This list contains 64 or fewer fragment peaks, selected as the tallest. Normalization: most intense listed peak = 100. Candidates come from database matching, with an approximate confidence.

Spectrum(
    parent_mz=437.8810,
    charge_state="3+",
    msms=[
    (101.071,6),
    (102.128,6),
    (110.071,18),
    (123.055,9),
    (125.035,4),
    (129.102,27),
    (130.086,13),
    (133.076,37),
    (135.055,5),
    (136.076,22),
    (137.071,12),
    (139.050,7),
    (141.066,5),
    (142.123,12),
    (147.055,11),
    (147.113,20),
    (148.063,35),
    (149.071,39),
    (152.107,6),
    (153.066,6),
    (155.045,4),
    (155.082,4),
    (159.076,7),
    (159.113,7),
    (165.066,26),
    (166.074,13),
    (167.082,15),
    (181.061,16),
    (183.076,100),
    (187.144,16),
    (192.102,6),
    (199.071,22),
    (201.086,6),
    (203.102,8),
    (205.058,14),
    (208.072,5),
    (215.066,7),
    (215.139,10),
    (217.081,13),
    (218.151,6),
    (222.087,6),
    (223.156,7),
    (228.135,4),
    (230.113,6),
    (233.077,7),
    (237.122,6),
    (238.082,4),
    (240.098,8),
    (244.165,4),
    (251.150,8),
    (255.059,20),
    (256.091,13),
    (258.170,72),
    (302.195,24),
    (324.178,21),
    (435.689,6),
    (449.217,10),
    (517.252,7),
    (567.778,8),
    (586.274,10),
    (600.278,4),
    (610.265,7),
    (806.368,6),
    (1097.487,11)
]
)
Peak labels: 147.11 = y1 +K, 449.22 = y4 +GNM, 586.27 = y5 +H, 435.69 = y7++ +M[+15.9949]H, 1097.49 = y10 +GAV, 215.14 = b2 +LT, 129.10 = y1-H2O, 130.09 = y1-NH3, 806.37 = y7-CH4SO, 187.14 = a2, 244.17 = a3, 110.07 = immonium H
Peptide: LTGAVM[+15.9949]HHGNMK
Chance of being right: 0.90
Also possible: nothing close
Elemental formula: C54H90N18O16S2
Theoretical neutral mass: 1310.6224 Da
Precursor error: -0.9 ppm
Intensity explained: 17%
Bonds covered: 5 of 11
Measured neutral mass: 1310.621 Da

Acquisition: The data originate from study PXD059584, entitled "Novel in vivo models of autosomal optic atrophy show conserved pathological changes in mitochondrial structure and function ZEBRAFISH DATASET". The sample analysed here came from Danio rerio. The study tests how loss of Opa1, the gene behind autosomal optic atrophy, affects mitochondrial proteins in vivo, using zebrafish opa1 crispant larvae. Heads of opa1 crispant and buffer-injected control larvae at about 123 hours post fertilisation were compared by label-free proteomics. The protease used was trypsin. Which instrument? Q Exactive. Charge deconvolution was applied to those fragments whose charge was readable.